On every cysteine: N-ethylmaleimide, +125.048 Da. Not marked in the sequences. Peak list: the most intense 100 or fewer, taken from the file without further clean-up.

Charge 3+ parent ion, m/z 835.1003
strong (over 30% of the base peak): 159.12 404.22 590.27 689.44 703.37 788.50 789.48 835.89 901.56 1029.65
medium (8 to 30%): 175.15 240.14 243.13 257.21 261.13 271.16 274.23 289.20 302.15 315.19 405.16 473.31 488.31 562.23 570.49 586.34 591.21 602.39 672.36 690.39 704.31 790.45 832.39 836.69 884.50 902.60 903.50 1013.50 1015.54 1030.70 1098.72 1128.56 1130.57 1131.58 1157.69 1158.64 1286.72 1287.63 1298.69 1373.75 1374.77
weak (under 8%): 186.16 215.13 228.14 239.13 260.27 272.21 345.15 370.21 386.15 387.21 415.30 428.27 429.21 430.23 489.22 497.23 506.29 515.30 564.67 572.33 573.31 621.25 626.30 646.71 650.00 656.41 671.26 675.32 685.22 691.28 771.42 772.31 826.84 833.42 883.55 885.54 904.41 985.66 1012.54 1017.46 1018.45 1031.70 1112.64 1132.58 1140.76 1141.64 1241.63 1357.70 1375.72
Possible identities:
- (ac)-VFDWIEANLSEQQIVSNTLVR (confidence 80%)
Marked peaks: 788.50 -> y7 | 689.44 -> y6 | 404.22 -> b3 | 901.56 -> y8 | 789.48 -> y7 iso1 | 590.27 -> b4 | 1029.65 -> y9 | 703.37 -> b5 | 159.12 -> W immonium | 175.15 -> y1 | 1373.75 -> y12 | 902.60 -> y8 iso1 | 832.39 -> b6 | 261.13 -> a2 | 1130.57 -> b9 | 690.39 -> y6 iso1 | 1157.69 -> y10 | 1030.70 -> y9 iso1 | 591.21 -> b4 iso1 | 405.16 -> b3 iso1 | 602.39 -> y5 | 274.23 -> y2 | 1374.77 -> y12 iso1 | 1131.58 -> b9 iso1 | 1158.64 -> y10 iso1 | 1286.72 -> y11 | 488.31 -> y4 | 570.49 -> y10-H2O²⁺ | 704.31 -> b5 iso1 | 1287.63 -> y11 iso1 | 257.21 -> y2-NH3 | 672.36 -> y6-NH3 | 271.16 -> b2-H2O | 289.20 -> b2 | 884.50 -> y8-NH3 | 833.42 -> b6 iso1 | 572.33 -> b4-H2O | 1017.46 -> b8 | 386.15 -> b3-H2O | 771.42 -> y7-NH3 | 883.55 -> y8-H2O | 1018.45 -> b8 iso1 | 885.54 -> y8-NH3 iso1 | 515.30 -> y9²⁺ | 1112.64 -> b9-H2O

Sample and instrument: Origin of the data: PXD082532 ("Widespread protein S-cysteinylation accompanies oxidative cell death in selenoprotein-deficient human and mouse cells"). Species listed for the study: Homo sapiens and Mus musculus. Sample conditions: extract: in-gel tryptic digest. The sample was digested using trypsin. How were the spectra acquired? On Orbitrap Fusion Lumos, using HCD. Low-resolution MS/MS; allow 0.5 m/z on fragment masses.